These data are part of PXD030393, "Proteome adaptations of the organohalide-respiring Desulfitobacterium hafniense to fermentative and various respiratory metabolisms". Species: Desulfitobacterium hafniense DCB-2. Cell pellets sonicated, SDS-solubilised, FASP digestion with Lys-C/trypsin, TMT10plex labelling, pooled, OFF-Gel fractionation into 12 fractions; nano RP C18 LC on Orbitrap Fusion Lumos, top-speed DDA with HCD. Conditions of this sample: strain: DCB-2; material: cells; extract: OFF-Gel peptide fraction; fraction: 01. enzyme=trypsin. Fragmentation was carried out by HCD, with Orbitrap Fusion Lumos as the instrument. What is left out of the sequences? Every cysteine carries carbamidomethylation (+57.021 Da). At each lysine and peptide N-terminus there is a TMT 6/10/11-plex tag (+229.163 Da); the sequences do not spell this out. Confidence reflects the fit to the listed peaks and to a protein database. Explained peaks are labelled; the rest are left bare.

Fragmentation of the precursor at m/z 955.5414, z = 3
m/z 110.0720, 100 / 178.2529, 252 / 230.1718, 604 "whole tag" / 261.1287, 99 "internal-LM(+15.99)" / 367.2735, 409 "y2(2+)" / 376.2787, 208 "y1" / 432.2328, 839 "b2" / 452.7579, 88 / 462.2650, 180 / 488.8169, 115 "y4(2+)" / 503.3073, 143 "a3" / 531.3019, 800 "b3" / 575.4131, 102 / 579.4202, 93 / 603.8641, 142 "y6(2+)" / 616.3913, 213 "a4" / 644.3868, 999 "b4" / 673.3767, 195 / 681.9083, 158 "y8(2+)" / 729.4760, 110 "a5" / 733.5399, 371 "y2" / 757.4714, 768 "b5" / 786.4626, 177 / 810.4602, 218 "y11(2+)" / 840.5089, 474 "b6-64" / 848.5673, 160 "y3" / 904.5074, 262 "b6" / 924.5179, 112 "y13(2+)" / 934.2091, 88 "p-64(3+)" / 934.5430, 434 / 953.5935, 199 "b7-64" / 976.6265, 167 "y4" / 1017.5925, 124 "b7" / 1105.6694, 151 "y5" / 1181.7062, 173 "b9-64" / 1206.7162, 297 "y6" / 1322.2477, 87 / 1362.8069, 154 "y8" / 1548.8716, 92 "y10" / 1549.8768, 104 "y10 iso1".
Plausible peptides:
#1 SDVILM(+15.99)LLDAGEGVTEQDKK (very strong)
Precursor error: +7.1 ppm; Intensity explained: 84%; Organism: Desulfitobacterium hafniense